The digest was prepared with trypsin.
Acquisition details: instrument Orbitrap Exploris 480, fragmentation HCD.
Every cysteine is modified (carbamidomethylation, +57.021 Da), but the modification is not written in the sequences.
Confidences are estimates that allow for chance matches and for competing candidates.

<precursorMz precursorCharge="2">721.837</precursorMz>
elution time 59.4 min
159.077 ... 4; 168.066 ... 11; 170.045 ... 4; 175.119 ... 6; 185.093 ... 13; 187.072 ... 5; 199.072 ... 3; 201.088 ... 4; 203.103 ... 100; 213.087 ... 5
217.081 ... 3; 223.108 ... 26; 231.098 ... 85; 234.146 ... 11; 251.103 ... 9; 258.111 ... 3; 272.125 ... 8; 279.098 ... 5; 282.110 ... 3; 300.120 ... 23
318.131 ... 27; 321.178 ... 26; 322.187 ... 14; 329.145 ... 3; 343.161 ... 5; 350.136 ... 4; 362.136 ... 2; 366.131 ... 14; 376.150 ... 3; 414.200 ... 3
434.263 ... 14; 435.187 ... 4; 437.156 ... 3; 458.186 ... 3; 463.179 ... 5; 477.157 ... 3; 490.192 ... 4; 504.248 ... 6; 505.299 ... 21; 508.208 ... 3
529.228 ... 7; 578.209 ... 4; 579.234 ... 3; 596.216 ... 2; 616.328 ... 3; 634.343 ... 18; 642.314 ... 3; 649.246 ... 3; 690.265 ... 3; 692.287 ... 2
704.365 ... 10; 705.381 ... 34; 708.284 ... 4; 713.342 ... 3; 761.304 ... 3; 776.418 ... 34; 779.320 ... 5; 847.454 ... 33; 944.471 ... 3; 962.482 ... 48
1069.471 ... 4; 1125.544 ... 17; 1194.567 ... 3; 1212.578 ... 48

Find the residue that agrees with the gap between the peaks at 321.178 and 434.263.
Gap 113.085: leucine or isoleucine (L/I), residue mass 113.084.

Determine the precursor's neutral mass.
1441.659 Da, calculated as (m/z − 1.00728) × 2.

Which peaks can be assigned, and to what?
ion	m/z
internal DA-CO	159.077
internal DA	187.072
internal ES-H2O	199.072
internal AE	201.088
a(2)	203.103
b(2)-H2O	213.087
internal ES	217.081
internal SY-CO	223.108
b(2)	231.098
y(2)	234.146
internal SY	251.103
internal DAA	258.111
internal AAE	272.125
internal YD	279.098
b(3)-H2O	300.120
b(3)	318.131
y(3)	321.178
internal DAAA	329.145
internal AAAE	343.161
internal YDA	350.136
internal SYD	366.131
y(4)	434.263
b(4)-H2O	463.179
y(5)	505.299
b(5)-H2O	578.209
b(5)	596.216
y(6)-H2O	616.328
y(6)	634.343
b(6)-H2O	649.246
y(7)	705.381
y(8)	776.418
y(9)	847.454
y(10)-H2O	944.471
y(10)	962.482
y(11)	1125.544
y(12)-H2O	1194.567
y(12)	1212.578

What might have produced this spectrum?
TESYDAAAEALSSK
Chance of being right: 0.99

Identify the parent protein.
beta-mannosidase (A0A8R1WI97), residues 743 to 756.

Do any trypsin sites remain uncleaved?
None.

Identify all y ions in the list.
y2, y3, y4, y5, y6, y7, y8, y9, y10, y11 and y12.